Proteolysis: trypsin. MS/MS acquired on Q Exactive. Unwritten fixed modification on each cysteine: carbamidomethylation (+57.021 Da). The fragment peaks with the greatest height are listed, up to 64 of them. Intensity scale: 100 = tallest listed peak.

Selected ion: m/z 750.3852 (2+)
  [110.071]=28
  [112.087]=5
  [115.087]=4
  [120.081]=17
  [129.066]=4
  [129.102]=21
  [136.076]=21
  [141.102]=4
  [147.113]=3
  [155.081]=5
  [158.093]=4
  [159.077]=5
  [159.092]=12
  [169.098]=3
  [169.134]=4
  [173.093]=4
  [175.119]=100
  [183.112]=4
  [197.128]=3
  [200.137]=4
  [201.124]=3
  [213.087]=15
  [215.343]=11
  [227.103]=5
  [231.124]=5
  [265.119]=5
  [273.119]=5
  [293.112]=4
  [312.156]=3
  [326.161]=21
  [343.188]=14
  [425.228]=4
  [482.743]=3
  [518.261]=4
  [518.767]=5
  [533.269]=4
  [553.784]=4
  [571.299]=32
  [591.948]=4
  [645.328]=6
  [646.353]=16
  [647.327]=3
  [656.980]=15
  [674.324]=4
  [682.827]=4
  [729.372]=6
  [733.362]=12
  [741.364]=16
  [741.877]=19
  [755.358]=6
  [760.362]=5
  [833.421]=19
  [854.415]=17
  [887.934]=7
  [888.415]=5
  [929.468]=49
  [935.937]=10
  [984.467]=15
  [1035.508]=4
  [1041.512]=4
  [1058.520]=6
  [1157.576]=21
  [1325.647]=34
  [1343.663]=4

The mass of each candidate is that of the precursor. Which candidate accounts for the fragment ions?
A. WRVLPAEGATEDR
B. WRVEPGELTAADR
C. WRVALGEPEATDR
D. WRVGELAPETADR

B, peptide WRVEPGELTAADR. Matched b and y ions: 5 for A, 10 for B, 5 for C and 5 for D.

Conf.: firm
Peaks accounted for: 112.087 imm. R-NH3, 155.081 int. PG, 158.093 y1-NH3, 159.092 imm. W, 173.093 int. TA, 175.119 y1, 227.103 int. EP, 273.119 y2-NH3, 326.161 b2-NH3, 343.188 b2, 425.228 b3-NH3, 533.269 y5, 571.299 b4, 646.353 y6, 741.877 precursor-NH3²⁺, 854.415 b7, 929.468 y9, 1058.520 y10, 1157.576 y11, 1325.647 b12